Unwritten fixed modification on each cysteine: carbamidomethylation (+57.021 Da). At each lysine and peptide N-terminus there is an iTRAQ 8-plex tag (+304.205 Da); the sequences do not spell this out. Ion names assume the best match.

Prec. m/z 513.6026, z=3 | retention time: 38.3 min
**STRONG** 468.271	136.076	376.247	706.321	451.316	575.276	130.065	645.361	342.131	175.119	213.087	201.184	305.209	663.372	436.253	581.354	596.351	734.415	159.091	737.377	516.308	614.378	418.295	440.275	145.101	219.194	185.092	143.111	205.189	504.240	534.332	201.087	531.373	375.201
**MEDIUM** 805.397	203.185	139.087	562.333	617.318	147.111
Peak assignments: y1 +R = 175.119 | y3 +AE = 375.201 | y4 +E = 504.240 | y5 +A = 575.276 | y6 +M = 706.321 | y7 +V = 805.397 | b1 +A = 376.247 | b2 +W = 562.333 | b3 +T = 663.372 | b4 +A = 734.415 | b3-H2O = 645.361 | a2 = 534.332 | imm. W = 159.091
Peptide: AWTAVMAEAER
Probability correct: 99%
Chemical formula: C60[13C]7H107N18[15N]O20S
Calculated monoisotopic mass: 1537.7866 Da
Error: -0.4 ppm
Bond coverage: 9 of 10
Protein: Protein kinase C and casein kinase substrate in neurons 2 (PACSIN2, A0ABI7Y6R8)
Species: Felis catus
Precursor neutral mass: 1537.786 Da
Order taken from the database: A9-E10

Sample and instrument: The sample comes from Felis catus. Sample details: time: 7 days post-infection. Protein digestion was performed with trypsin. Spectrometer: TripleTOF 5600.